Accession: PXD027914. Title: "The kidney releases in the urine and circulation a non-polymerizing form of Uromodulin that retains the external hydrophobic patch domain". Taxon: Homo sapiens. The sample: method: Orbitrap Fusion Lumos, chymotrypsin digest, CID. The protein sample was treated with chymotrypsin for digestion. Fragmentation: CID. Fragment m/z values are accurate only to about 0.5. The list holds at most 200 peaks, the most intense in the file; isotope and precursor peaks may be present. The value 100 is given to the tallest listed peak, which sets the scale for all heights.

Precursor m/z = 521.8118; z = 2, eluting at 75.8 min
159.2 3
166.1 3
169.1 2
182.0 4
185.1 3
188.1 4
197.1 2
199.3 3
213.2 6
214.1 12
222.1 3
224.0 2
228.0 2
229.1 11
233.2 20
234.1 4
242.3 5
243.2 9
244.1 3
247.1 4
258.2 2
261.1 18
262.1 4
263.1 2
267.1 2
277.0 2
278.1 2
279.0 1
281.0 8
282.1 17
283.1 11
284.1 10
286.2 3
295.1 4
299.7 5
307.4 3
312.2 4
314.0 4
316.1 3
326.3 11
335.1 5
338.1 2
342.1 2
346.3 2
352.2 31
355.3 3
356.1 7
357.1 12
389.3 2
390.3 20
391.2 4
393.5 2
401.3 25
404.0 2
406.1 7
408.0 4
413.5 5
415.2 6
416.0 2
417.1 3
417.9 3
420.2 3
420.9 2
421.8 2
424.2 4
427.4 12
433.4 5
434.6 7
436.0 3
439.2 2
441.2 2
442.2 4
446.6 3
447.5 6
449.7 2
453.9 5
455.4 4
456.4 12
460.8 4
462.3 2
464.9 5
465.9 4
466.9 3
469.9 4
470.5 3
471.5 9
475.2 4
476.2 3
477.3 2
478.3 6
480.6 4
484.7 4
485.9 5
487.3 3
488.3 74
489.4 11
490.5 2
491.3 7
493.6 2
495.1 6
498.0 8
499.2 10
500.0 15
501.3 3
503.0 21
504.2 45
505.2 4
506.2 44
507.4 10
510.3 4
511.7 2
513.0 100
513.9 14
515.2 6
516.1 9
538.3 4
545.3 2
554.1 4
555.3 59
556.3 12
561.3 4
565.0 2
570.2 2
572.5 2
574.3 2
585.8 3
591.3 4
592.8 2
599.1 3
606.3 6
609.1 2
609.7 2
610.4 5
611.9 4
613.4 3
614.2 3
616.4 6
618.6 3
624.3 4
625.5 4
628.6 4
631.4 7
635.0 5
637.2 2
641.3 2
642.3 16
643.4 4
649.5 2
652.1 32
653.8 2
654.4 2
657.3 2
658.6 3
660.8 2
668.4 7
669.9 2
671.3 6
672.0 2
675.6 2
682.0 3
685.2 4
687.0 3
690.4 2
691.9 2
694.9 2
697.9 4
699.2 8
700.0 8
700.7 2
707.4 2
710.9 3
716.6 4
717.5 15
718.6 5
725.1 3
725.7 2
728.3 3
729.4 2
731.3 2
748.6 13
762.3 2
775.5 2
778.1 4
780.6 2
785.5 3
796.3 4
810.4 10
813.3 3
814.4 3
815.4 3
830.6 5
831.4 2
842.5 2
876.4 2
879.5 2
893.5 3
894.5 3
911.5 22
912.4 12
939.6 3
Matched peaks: y2 +TL (233.2) | y4 +PA (401.3) | y5 +S (488.3) | y7 +TQ (717.5) | b2 +IV (213.2) | b3 +L (326.3) | b4 +T (427.4) | b5 +Q (555.3) | b6 +S (642.3) | b8 +PA (810.4) | b9 +T (911.5) | b9-NH3 (894.5) | precursor-H2O²⁺ (513.0) | y5 isotope (489.4) | b5 isotope (556.3) | b6 isotope (643.4) | y7 isotope (718.6) | b9 isotope (912.4)
Assignment: IVLTQSPATL
Probability correct: 0.90
Other possibilities: IVLTQSPAIT (0.10)
More than one peptide fits the precursor and some of the fragments.
Chemical formula: C47H83N11O15
Backbone bonds with an ion: 7 of 9
Precursor neutral mass: 1041.609 Da
Cleavage: one end was not made by the enzyme
Order not shown by the fragments: I1-V2, P7-A8